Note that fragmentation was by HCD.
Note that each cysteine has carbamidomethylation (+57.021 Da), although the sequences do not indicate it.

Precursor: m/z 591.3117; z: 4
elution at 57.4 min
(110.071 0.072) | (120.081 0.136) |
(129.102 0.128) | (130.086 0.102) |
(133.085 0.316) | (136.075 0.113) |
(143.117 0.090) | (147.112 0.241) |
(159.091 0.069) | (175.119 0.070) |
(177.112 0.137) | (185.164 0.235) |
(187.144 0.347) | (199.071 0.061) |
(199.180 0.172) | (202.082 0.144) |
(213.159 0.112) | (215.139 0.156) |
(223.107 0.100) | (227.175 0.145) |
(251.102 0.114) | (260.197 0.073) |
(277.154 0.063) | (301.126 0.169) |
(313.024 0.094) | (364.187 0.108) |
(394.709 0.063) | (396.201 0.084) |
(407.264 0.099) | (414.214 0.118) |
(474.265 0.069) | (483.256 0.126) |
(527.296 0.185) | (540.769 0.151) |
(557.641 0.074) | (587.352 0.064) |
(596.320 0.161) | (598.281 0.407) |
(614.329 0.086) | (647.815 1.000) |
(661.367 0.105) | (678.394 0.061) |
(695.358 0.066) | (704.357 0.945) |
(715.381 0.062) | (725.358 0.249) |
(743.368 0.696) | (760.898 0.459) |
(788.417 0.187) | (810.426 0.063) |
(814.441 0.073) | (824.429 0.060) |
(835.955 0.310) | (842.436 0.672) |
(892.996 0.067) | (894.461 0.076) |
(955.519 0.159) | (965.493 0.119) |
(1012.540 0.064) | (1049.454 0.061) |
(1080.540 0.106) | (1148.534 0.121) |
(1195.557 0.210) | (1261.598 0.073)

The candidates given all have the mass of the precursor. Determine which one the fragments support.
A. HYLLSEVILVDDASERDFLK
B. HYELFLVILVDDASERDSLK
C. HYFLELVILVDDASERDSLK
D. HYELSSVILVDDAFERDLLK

Option A, HYLLSEVILVDDASERDFLK. Counting the matched b and y ions gives 22 for A, 3 for B, 3 for C and 4 for D.

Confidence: 99%
Fragment ions: 110.07 (immonium H); 120.08 (immonium F); 129.10 (y1-H2O); 130.09 (y1-NH3); 136.08 (immonium Y); 147.11 (y1); 185.16 (internal-VI-CO); 199.18 (internal-LL-CO); 213.16 (internal-VI); 227.18 (internal-LL); 260.20 (y2); 277.15 (internal-YL); 301.13 (b2); 396.20 (b3-H2O); 407.26 (y3); 414.21 (b3); 483.26 (y8²⁺); 527.30 (b4); 540.77 (y9²⁺); 596.32 (b5-H2O); 598.28 (y10²⁺); 614.33 (b5); 647.82 (y11²⁺); 661.37 (y5-NH3); 678.39 (y5); 695.36 (y12-H2O²⁺); 704.36 (y12²⁺); 725.36 (b6-H2O); 743.37 (b6); 760.90 (y13²⁺); 810.43 (y14²⁺); 814.44 (a7); 824.43 (b7-H2O); 842.44 (b7); 894.46 (y7); 955.52 (b8); 965.49 (y8); 1080.54 (y9); 1195.56 (y10)